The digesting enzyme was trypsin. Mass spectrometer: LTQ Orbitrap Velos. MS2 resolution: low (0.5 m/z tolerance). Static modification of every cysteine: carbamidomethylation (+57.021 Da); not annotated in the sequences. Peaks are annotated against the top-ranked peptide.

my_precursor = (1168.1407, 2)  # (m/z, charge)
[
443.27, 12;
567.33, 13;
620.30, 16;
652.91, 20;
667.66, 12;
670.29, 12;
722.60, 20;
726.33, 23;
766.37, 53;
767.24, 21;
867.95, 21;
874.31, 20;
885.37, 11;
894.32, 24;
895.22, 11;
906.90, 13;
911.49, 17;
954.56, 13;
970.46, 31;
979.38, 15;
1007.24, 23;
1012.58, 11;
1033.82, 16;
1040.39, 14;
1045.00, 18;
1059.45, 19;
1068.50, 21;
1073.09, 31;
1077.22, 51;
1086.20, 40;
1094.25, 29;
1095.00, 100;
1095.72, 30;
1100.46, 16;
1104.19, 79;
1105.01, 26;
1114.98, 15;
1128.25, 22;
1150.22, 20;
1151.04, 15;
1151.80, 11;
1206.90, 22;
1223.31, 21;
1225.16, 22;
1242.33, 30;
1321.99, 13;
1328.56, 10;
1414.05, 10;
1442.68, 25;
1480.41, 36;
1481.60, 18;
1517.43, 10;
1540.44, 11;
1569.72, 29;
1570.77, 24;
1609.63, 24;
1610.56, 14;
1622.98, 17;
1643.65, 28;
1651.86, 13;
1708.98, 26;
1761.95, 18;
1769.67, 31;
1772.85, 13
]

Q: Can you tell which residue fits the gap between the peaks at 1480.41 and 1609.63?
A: The gap comes to 129.22. The residue that fits is glutamate (E), residue mass 129.04.

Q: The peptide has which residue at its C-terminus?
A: Lysine, symbol K.

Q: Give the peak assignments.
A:
567.33: y4
726.33: b7
766.37: y6
767.24: y6 M+1
894.32: y7
895.22: y7 M+1
1007.24: y8
1068.50: y18++
1094.25: y9
1095.00: b19++
1128.25: b10
1328.56: b12
1480.41: y12
1481.60: y12 M+1
1569.72: b14
1570.77: b14 M+1
1609.63: y13
1610.56: y13 M+1
1708.98: y14

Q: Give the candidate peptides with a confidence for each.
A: AKINEAVECLLSLKAQYKEK 99%

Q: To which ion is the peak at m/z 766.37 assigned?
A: The annotation at m/z 766.37 is y6, which stands for the last 6 residues (AQYKEK), charge 1+.

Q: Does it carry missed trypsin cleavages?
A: 3: after K2, K14 and K18.

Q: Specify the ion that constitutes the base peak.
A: m/z 1095.00 = b19++; the first 19 residues (AKINEAVECLLSLKAQYKE), charge 2+.

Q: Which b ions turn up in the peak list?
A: b7, b10, b12, b14 and b19.